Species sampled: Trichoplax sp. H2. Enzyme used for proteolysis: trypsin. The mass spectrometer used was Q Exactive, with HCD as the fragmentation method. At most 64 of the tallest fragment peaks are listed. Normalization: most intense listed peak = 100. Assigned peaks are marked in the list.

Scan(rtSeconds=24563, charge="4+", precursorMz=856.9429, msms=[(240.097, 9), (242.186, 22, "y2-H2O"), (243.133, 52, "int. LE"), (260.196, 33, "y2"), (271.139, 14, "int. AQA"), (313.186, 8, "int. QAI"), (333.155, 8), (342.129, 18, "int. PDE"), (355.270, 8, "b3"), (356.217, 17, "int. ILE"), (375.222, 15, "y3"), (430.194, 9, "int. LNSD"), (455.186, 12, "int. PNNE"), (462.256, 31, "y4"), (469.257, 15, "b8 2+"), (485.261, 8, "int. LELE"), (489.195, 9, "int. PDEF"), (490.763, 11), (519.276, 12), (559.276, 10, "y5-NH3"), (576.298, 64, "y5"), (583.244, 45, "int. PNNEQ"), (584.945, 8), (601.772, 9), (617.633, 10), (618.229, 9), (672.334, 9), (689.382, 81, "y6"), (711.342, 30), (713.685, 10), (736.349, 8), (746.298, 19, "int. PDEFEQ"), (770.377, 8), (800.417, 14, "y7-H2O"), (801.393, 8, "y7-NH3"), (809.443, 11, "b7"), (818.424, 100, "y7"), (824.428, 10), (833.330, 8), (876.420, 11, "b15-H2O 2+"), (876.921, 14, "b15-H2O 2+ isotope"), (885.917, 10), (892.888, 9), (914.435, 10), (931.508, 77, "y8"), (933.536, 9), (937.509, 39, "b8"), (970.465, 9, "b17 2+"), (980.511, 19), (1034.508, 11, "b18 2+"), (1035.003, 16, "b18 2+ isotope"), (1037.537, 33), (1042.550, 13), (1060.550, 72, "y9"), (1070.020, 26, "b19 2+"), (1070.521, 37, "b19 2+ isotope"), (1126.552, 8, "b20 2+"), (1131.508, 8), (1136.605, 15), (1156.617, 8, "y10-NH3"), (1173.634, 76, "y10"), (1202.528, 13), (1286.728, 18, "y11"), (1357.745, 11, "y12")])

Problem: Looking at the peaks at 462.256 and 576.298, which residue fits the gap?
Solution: The match is asparagine (N): gap 114.042, residue mass 114.043.

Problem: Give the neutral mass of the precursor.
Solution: Mass (neutral) 3423.742 Da, computed as (m/z − 1.00728) × 4.

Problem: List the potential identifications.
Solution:
  ILKPNNEQPDEFEQSVAQAILELELNSDLK	99%

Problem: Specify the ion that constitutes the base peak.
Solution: Peak m/z 818.424 -> y7: the last 7 residues (ELNSDLK), charge 1+.